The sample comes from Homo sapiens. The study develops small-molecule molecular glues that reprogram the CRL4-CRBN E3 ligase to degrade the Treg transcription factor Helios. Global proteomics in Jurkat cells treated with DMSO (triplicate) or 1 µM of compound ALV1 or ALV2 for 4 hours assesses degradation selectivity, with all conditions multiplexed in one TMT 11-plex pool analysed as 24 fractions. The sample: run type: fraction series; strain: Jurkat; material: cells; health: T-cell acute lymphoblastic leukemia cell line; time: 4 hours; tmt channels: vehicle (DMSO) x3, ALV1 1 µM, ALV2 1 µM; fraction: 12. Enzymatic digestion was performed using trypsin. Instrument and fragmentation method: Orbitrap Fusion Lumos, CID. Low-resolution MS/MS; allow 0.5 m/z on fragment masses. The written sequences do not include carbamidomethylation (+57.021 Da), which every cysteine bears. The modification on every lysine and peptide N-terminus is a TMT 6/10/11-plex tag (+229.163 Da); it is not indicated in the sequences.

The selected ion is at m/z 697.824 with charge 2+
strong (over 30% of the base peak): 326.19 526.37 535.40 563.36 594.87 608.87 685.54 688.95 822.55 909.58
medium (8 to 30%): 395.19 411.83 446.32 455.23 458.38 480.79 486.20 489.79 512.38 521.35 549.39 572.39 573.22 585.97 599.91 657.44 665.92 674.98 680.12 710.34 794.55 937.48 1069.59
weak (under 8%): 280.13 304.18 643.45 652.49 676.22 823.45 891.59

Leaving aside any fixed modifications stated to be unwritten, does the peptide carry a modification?
Negative.

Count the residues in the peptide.
The peptide has 9 residues.

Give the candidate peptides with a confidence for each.
LDNLHSCFC
How sure: 99%

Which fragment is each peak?
b8^2 608.87, b5 822.55, b7^2 535.40, precursor-H2O^2 688.95, b4 685.54, b6 909.58, y2 326.19, y4 573.22, b2 458.38, y3 486.20, b5^2 411.83, y5 710.34, y7 937.48, b7 1069.59, a5 794.55, b3 572.39, a4 657.44, b6-H2O 891.59

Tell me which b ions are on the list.
b2, b3, b4, b5, b6, b7 and b8.

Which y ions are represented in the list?
y2, y3, y4, y5 and y7.

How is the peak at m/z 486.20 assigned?
m/z 486.20: y3, the last 3 residues (CFC), charge 1+.